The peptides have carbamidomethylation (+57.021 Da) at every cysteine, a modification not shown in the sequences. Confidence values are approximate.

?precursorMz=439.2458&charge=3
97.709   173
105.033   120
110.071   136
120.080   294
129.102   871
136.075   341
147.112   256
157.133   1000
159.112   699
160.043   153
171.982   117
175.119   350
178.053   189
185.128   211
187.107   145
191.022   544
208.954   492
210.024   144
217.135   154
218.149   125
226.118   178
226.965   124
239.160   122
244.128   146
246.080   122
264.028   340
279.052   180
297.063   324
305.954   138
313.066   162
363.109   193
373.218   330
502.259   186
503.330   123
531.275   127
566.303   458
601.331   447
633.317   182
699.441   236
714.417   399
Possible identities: {"ALSSDKIVEPTR": "99%"}
PTMs: none; Theoretical neutral mass: 1314.7143 Da; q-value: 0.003; Order not shown by the fragments: A1-L2, S3-K6, P10-T11
Identified fragments:
  157.133 a2
  566.303 y10^2+
  601.331 y5
  714.417 y6
  175.119 y1
  373.218 y3
  185.128 b2
  502.259 y4

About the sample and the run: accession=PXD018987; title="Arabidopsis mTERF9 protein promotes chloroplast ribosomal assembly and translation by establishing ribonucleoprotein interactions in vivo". The sample analysed here came from Arabidopsis thaliana. The peptides come from proteins digested with trypsin. Spectrometer: Q Exactive.